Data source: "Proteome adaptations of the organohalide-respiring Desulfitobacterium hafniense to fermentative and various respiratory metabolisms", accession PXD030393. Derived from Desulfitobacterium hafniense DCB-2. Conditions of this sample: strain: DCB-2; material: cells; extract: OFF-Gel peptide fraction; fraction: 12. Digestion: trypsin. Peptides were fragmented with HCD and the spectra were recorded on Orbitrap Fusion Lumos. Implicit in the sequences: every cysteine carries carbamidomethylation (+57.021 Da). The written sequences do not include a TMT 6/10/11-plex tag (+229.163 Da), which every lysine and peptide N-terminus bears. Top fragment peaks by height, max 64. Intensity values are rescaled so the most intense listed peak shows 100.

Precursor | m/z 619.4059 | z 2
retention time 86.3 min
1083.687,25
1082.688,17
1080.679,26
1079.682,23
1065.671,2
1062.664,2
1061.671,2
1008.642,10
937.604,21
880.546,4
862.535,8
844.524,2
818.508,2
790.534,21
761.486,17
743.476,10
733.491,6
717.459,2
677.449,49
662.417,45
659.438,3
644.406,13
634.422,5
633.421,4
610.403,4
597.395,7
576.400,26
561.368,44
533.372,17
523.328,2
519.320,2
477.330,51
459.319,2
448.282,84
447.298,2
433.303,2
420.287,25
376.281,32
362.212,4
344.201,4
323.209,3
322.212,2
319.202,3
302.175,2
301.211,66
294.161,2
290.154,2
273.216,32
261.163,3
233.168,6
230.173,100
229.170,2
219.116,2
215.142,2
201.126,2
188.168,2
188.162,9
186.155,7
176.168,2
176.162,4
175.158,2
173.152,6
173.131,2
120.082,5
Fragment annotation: [(376.281, "y1"), (477.330, "y2"), (576.400, "y3"), (677.449, "y4"), (790.534, "y5"), (937.604, "y6"), (301.211, "b1"), (448.282, "b2"), (561.368, "b3"), (662.417, "b4"), (761.486, "b5"), (862.535, "b6"), (459.319, "y2-H2O"), (659.438, "y4-H2O"), (644.406, "b4-H2O"), (743.476, "b5-H2O"), (844.524, "b6-H2O"), (273.216, "a1"), (420.287, "a2"), (533.372, "a3"), (634.422, "a4"), (733.491, "a5"), (610.403, "precursor-H2O++"), (173.131, "int TV-CO"), (201.126, "int TV"), (215.142, "int IT"), (233.168, "int FI-CO"), (261.163, "int FI"), (302.175, "int TVT"), (344.201, "int FIT-H2O"), (362.212, "int FIT"), (120.082, "Imm-F"), (230.173, "whole tag")]
Peptide matches: {"AFITVTK": 0.99}
Formula: C53[13C]8H102N10[15N]2O14
Error: +10.1 ppm
Cleavages seen: 6 of 6
Observed mass: 1236.797 Da
Order not fixed by the main ion series: none